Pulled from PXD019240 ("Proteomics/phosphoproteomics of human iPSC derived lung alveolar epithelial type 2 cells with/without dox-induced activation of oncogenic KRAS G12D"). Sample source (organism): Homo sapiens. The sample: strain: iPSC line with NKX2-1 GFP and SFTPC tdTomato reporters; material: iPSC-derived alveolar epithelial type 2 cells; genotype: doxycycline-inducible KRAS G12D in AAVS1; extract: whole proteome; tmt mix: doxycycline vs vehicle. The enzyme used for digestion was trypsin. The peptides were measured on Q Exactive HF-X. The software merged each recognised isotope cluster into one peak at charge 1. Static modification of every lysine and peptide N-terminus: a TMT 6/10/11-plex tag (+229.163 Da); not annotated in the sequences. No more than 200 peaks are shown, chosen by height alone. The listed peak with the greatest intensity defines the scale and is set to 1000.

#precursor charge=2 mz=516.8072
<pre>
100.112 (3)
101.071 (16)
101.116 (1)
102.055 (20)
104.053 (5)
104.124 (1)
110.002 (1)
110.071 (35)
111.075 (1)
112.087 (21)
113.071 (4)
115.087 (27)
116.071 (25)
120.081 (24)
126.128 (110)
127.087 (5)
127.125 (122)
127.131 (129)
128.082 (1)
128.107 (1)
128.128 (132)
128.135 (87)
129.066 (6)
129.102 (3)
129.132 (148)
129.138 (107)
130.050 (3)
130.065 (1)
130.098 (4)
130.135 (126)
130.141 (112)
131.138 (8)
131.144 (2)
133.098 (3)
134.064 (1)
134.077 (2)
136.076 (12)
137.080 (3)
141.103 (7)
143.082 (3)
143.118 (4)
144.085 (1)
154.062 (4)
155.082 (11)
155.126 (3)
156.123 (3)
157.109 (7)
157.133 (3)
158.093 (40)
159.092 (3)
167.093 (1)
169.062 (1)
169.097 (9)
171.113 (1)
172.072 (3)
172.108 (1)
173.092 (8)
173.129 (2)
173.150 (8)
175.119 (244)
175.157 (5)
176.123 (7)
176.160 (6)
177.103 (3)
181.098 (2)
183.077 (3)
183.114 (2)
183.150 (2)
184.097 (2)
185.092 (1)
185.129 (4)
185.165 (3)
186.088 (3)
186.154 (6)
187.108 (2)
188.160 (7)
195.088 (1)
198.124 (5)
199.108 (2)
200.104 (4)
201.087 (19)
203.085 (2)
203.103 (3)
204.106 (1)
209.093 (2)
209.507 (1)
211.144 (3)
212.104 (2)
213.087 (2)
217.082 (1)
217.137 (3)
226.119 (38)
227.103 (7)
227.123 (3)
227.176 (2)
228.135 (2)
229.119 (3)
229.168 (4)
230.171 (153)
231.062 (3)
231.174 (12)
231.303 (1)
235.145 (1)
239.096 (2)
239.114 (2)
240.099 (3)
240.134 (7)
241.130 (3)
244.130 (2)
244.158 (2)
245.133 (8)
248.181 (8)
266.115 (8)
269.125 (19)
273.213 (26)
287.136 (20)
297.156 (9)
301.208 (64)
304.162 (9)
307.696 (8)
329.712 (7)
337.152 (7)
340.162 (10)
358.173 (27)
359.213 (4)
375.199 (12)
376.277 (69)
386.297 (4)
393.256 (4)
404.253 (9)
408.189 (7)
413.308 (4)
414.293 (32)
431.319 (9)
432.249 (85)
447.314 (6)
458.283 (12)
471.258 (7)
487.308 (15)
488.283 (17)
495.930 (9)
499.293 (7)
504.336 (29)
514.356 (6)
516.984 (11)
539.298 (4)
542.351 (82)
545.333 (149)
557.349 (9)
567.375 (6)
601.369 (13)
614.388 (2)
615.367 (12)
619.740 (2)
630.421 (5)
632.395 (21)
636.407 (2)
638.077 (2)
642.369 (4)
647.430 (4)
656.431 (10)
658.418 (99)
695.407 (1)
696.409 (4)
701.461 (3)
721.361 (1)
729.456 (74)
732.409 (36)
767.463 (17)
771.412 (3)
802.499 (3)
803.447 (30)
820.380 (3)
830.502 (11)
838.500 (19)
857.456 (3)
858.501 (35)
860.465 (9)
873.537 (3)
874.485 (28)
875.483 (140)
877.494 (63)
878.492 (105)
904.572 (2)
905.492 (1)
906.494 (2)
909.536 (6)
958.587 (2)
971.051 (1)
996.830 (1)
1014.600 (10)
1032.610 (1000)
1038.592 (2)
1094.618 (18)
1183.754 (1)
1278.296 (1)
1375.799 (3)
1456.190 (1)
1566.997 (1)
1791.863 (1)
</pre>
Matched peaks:
1032.610  p
175.119  y1
230.171  tag ion
545.333  b3
129.132  reporter ion
128.128  reporter ion
127.131  reporter ion
130.135  reporter ion
127.125  reporter ion
130.141  reporter ion
126.128  reporter ion
129.138  reporter ion
658.418  b4
128.135  reporter ion
432.249  b2
729.456  b5
301.208  b1
158.093  y1-NH3
732.409  y6
858.501  b6
358.173  y3-NH3
273.213  a1
112.087  immonium R-NH3
102.055  immonium E
287.136  y2-NH3
488.283  y4
601.369  y5
375.199  y3
231.174  tag ion 13C
830.502  a6
404.253  a2
304.162  y2
131.138  reporter ion
157.109  y1-H2O
471.258  y4-NH3
176.123  y1 13C
630.421  a4
104.053  immonium M
701.461  a5
131.144  reporter ion
Ranked matches:
1. AMIIAER	99%
Modified residues: only the fixed ones; Formula: C42[13C]4H82N11[15N]O12S; Calculated monoisotopic mass: 1031.6000 Da; Intensity explained: 70%; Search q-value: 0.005; Protein match: Small ribosomal subunit protein mS34 (MRPS34, P82930); Neutral mass: 1031.600 Da